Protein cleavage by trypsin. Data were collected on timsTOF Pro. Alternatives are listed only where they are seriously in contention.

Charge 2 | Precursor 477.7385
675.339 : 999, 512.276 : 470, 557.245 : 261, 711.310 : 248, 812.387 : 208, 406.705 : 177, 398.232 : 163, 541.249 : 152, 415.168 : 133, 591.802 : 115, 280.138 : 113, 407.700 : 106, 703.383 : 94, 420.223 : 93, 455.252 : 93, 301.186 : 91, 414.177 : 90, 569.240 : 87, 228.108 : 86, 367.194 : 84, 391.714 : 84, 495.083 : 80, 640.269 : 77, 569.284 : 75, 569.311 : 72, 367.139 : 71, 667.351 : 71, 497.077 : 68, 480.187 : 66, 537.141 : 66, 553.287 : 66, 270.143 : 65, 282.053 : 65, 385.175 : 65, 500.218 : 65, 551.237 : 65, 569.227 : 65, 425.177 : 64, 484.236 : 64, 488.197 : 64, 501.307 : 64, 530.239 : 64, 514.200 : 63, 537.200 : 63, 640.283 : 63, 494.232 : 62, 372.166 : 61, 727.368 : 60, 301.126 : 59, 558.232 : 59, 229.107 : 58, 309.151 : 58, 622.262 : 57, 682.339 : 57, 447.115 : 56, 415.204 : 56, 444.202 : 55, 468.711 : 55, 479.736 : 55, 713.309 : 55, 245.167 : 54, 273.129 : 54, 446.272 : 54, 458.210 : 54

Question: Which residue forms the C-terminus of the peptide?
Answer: Lysine, written K.

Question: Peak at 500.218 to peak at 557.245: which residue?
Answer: Measured gap 57.027 versus residue mass 57.021: a match to glycine (G).

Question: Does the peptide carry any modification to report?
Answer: No modification to report.

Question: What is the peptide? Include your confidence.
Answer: AAHYGGPGPK, 0.99

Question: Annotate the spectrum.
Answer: 301.186 y3 | 398.232 y4 | 455.252 y5 | 512.276 y6 | 675.339 y7 | 812.387 y8 | 406.705 y8++ | 280.138 b3 | 500.218 b5 | 557.245 b6 | 711.310 b8 | 309.151 int GPGP | 372.166 int AHY | 415.168 int HYGG

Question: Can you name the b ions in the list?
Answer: b3, b5, b6 and b8.